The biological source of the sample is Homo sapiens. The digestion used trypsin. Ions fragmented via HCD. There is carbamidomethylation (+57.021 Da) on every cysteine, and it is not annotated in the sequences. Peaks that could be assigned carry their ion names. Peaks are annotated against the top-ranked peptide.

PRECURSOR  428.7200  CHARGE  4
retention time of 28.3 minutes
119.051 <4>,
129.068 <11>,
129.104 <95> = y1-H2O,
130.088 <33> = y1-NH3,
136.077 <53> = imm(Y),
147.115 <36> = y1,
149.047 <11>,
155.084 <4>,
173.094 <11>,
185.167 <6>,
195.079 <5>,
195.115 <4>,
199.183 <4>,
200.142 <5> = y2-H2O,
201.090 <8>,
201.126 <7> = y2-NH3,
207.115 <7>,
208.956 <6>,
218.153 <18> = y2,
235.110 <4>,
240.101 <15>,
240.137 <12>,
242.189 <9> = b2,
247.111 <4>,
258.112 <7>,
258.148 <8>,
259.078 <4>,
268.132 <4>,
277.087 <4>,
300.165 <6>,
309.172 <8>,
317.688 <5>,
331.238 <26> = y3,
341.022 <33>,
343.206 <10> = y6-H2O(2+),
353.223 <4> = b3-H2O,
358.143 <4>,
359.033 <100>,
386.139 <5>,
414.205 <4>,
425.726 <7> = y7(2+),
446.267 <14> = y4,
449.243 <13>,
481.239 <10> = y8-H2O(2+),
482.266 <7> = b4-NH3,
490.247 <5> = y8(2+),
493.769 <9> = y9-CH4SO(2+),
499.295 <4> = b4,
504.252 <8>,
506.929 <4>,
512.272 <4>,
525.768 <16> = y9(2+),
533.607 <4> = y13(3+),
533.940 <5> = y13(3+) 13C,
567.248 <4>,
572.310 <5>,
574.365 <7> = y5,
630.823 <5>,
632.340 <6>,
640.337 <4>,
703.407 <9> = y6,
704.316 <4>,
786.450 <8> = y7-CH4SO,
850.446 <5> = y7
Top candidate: LKEQYAEM(ox)EKDLAK
Match confidence: confident
Close rivals: none
Organism: Homo sapiens
Observed mass: 1710.851 Da